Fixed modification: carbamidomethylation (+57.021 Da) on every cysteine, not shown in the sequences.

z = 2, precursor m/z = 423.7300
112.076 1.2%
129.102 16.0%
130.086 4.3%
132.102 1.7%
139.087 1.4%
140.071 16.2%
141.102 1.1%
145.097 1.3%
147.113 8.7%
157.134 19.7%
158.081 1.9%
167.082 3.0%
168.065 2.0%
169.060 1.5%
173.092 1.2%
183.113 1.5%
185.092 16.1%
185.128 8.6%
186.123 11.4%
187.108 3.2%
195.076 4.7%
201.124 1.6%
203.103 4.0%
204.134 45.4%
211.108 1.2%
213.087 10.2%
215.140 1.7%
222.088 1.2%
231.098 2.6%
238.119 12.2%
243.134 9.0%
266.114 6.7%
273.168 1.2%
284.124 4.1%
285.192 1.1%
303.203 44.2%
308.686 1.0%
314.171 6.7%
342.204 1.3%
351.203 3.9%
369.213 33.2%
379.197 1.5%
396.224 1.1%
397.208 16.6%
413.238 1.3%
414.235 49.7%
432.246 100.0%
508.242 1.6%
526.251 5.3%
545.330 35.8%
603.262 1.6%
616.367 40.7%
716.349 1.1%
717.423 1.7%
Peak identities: 147.113 y1; 204.134 y2; 303.203 y3; 432.246 y4; 545.330 y5; 273.168 y5^2; 616.367 y6; 308.686 y6^2; 231.098 b2; 129.102 y1-H2O; 130.086 y1-NH3; 186.123 y2-H2O; 187.108 y2-NH3; 285.192 y3-H2O; 414.235 y4-H2O; 213.087 b2-H2O; 284.124 b3-H2O; 397.208 b4-H2O; 526.251 b5-H2O; 203.103 a2; 145.097 int(TA-CO); 157.134 int(AI-CO); 173.092 int(TA); 185.128 int(AI); 215.140 int(IE-CO); 243.134 int(IE); 314.171 int(AIE); 342.204 int(IEV); 413.238 int(AIEV)
Peptide candidates:
* ETAIEVGK [90%]
Mods: none
Precursor mass error: -4.7 ppm
Matched intensity: 79%
Source protein: Centrosomal protein POC5 (POC5, Q8NA72)

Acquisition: This sample is of Homo sapiens origin. The peptides result from digestion with trypsin. Spectra were acquired by HCD fragmentation.